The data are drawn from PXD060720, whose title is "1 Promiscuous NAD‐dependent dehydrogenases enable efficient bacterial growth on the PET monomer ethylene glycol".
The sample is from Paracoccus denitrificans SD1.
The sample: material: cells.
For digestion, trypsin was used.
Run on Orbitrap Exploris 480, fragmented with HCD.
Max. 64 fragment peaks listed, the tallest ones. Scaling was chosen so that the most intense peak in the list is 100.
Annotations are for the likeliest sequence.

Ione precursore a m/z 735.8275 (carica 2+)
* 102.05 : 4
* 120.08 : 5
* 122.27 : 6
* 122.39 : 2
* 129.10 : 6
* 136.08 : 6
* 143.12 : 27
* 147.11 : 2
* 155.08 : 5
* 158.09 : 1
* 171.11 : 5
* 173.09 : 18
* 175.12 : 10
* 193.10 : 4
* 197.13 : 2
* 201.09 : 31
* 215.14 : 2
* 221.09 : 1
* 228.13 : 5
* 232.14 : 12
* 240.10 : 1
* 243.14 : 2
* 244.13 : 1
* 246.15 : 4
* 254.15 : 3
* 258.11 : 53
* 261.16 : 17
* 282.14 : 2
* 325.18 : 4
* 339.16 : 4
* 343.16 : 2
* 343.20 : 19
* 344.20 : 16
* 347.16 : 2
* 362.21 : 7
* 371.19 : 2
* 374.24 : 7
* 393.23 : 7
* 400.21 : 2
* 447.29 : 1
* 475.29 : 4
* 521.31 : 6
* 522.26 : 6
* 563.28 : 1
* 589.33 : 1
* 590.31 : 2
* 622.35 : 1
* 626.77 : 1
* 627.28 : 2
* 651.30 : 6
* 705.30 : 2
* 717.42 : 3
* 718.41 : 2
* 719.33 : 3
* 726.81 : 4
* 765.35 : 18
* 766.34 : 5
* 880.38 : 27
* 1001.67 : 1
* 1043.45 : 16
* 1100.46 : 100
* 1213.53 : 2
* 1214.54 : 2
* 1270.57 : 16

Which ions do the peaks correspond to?
y1 +R = 175.12, y2 +A = 246.15, y3 +F = 393.23, y4 +E = 522.26, y5 +E = 651.30, y6 +N = 765.35, y7 +D = 880.38, y8 +Y = 1043.45, y9 +G = 1100.46, y10 +I = 1213.53, y11 +G = 1270.57, b2 +AE = 201.09, b3 +G = 258.11, b4 +I = 371.19, y1-NH3 = 158.09, y11-H2O^2 = 626.77, y11-NH3^2 = 627.28, b3-H2O = 240.10, a2 = 173.09, a4 = 343.20, int GI-CO = 143.12, int GI = 171.11, int GY-CO = 193.10, int GY = 221.09, int GIG = 228.13, immonium E = 102.05, immonium F = 120.08, immonium Y = 136.08, y10 13C = 1214.54

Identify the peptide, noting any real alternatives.
1) AEGIGYDNEEFAR, very strong

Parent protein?
Regulatory protein, IclR (Pden_3050, A1B6I7), residues 194 to 206.

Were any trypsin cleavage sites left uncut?
None were missed.

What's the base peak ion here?
Assignment for m/z 1100.46: y9, i.e. the last 9 residues (GYDNEEFAR), charge 1+.

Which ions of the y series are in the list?
y1, y2, y3, y4, y5, y6, y7, y8, y9, y10 and y11.